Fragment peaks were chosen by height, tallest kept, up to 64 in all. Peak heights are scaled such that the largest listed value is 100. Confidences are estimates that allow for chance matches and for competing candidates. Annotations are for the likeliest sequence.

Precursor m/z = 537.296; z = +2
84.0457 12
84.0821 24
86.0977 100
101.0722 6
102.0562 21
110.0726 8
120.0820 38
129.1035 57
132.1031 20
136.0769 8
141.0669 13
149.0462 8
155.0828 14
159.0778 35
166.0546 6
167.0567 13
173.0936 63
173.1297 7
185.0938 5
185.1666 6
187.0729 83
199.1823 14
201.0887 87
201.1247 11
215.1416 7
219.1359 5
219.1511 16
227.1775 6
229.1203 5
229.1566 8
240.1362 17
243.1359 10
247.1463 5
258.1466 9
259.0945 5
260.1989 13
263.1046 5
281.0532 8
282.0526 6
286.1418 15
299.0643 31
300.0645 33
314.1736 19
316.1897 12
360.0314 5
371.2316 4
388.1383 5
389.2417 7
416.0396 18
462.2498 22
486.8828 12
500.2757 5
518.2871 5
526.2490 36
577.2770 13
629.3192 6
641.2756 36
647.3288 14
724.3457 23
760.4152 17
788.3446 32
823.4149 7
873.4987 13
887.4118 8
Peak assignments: {"y1": 132.1031, "y2": 260.1989, "y3": 389.2417, "y4": 518.2871, "y5": 647.3288, "y6": 760.4152, "y7": 873.4987, "b2": 201.0887, "b3": 314.1736, "y3-H2O": 371.2316, "y4-H2O": 500.2757, "y5-H2O": 629.3192, "a2": 173.0936, "internal EEE": 388.1383, "imm(E-H2O)": 84.0457, "imm(K-NH3)": 84.0821, "imm(L/I)": 86.0977, "imm(E)": 102.0562}
Leading candidate: AELLEEEKL
Chance of being right: 99%
Modifications: none
Formula: C47H80N10O18
Theoretical neutral mass: 1072.5652 Da
Explained intensity: 37%
Cleavages seen: 7 of 8
Protein's organism: Homo sapiens
Observed mass: 1072.577 Da
Stretches of unproven order: A1-E2

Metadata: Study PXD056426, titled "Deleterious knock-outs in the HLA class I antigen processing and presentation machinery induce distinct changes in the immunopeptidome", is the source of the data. The sample analysed here came from Homo sapiens. The sample: strain: HAP1; material: cultured cells; extract: HLA class I immunopeptides (W6/32 immunoprecipitation). Protease treatment was omitted before the peptides were measured. The instrument in this experiment was Q Exactive HF; ions were fragmented by HCD.